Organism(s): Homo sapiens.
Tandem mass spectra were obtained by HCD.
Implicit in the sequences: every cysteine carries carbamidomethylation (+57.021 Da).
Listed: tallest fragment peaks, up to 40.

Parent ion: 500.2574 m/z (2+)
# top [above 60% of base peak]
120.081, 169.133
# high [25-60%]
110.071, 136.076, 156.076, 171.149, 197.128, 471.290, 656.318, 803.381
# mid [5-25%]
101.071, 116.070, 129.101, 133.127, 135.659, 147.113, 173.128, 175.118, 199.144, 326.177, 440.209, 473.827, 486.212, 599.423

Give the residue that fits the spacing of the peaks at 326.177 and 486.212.
The peaks are 160.035 apart, matching cysteine (C) with carbamidomethylation with residue mass 160.031.

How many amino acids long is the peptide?
It contains 9 residues.

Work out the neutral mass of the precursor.
Subtract 1.00728 from the m/z and multiply the result by 2: 998.500 Da.

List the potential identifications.
PVFGICLGH
Chance of being right: 99%
Alternative assignments: none in contention

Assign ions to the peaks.
120.081 immonium F, 169.133 a2+, 803.381 y7+, 197.128 b2+, 110.071 immonium H, 156.076 y1+, 656.318 y6+, 486.212 y4+, 326.177 y3+

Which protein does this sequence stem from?
Multifunctional protein CAD (CAD, P27708), residues 247 to 255.

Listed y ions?
y1, y3, y4, y6 and y7.

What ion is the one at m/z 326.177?
At m/z 326.177 the ion is y3+, which denotes the last 3 residues (LGH), charge 1+.

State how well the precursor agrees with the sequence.
From the calculated m/z, 500.2577, an error of -0.5 ppm follows.